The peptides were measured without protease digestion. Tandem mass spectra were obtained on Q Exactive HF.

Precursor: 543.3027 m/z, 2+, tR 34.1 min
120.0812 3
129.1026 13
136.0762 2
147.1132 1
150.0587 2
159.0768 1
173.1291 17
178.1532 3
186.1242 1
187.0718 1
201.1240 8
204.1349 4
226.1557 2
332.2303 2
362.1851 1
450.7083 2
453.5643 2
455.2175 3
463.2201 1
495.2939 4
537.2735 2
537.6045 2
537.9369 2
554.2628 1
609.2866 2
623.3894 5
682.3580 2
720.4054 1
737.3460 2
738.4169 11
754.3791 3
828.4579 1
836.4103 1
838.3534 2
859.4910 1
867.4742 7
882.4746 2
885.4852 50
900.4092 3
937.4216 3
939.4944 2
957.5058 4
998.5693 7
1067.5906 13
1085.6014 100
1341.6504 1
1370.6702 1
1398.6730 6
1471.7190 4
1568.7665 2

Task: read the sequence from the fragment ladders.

Since the precursor at m/z 543.3027 has charge 2+, its neutral mass is 1084.591 Da.

Starting from water plus a proton (19.018), the y series reads from the C-terminus:
y1 147.1132: +128.0954 = K
y2 204.1349: +57.0217 = G
y3 332.2303: +128.0954 = K
y4 495.2939: +163.0636 = Y
y5 623.3894: +128.0955 = K
y6 738.4169: +115.0275 = D
y7 885.4852: +147.0683 = F
y8 998.5693: +113.0841 = L/I
From the final y ion to the full peptide (MH+): 87.03 = S

b ladder from the N-terminus, baseline proton = 1.007:
b2 201.1240: +200.1167 = a mass that would fit L/I + S, or T + V
b4 463.2201: +262.0961 = a mass that would fit D + F, or M + M
b6 754.3791: +291.1590 = a mass that would fit K + Y
b7 882.4746: +128.0955 = K
b8 939.4944: +57.0198 = G
Beyond the last b ion, up to the whole peptide (MH+, less water): 128.09 = K

Calculated mass 1084.592 Da; matched peptide SLFDKYKGK. Caveat: nothing in these steps tells L from I.

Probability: 0.99
Fragment matches:
- imm. F, 120.0812
- y1-H2O, 129.1026
- imm. Y, 136.0762
- y1, 147.1132
- a2, 173.1291
- y2-H2O, 186.1242
- b2, 201.1240
- y2, 204.1349
- y3, 332.2303
- b4, 463.2201
- y4, 495.2939
- FDKY internal, 554.2628
- y5, 623.3894
- y6-H2O, 720.4054
- b6-NH3, 737.3460
- y6, 738.4169
- b6, 754.3791
- y7-H2O, 867.4742
- b7, 882.4746
- y7, 885.4852
- b8, 939.4944
- y8, 998.5693
- parent, 1085.6014